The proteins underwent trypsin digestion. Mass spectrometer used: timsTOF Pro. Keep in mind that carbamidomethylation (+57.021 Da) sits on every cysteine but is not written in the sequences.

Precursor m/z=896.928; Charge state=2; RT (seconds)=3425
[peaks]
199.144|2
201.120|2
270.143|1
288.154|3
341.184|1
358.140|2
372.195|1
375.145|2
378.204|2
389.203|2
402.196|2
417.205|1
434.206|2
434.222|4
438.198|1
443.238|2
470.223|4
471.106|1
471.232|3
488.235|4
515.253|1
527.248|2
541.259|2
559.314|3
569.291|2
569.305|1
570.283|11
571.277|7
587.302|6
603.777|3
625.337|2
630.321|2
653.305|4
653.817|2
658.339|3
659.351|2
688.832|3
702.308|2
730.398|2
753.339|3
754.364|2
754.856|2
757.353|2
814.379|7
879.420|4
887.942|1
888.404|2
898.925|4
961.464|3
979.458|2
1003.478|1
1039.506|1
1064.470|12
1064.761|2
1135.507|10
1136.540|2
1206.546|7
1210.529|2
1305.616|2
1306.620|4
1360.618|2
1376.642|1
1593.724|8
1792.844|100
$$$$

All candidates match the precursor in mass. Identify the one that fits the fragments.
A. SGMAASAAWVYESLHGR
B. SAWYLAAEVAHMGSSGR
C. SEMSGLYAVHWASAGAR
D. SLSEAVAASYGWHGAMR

Choice D (SLSEAVAASYGWHGAMR). b and y ions matched: 1 for A, 0 for B, 0 for C and 20 for D.

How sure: 99%
Fragment annotation: 201.120 -> b2; 270.143 -> b3-H2O; 288.154 -> b3; 389.203 -> a4; 417.205 -> b4; 434.222 -> y4; 470.223 -> b5-H2O; 488.235 -> b5; 569.291 -> b6-H2O; 571.277 -> y5; 587.302 -> b6; 603.777 -> y11++; 653.305 -> y12++; 658.339 -> b7; 688.832 -> y13++; 753.339 -> y14++; 757.353 -> y6; 814.379 -> y7; 888.404 -> p-NH3++; 961.464 -> b10-H2O; 979.458 -> b10; 1064.470 -> y9; 1135.507 -> y10; 1206.546 -> y11; 1305.616 -> y12; 1376.642 -> y13; 1792.844 -> p